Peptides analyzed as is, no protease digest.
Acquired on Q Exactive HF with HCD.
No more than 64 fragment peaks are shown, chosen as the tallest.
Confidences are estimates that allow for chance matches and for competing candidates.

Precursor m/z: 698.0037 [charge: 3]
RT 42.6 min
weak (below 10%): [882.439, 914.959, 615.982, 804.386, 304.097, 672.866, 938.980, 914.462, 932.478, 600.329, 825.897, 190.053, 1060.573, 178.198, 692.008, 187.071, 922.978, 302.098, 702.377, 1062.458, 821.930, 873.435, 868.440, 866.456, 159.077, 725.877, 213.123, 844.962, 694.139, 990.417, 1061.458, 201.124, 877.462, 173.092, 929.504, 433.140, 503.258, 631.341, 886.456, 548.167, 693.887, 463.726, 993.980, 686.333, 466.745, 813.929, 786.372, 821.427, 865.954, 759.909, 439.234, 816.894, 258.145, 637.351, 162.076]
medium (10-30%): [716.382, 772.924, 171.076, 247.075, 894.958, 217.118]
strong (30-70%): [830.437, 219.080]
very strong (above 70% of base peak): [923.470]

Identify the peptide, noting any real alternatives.
1) DMGEDLSANVKKTAENVRD: near certain, 99%

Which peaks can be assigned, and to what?
ion	m/z
internal SA	159.077
internal TA	173.092
internal GE	187.071
internal LS	201.124
a2	219.080
b2	247.075
internal GED	302.098
b3	304.097
b4	433.140
y8++	466.745
y4	503.258
b5	548.167
y17+++	615.982
y11++	637.351
y12++	672.866
b13-H2O++	686.333
precursor-H2O+++	692.008
y13++	716.382
y14++	772.924
y7-H2O	786.372
y7	804.386
y15-H2O++	821.427
y15-NH3++	821.930
y15++	830.437
y16++	894.958
y8-H2O	914.462
y17-NH3++	914.959
y17++	923.470
y8	932.478
y9	1060.573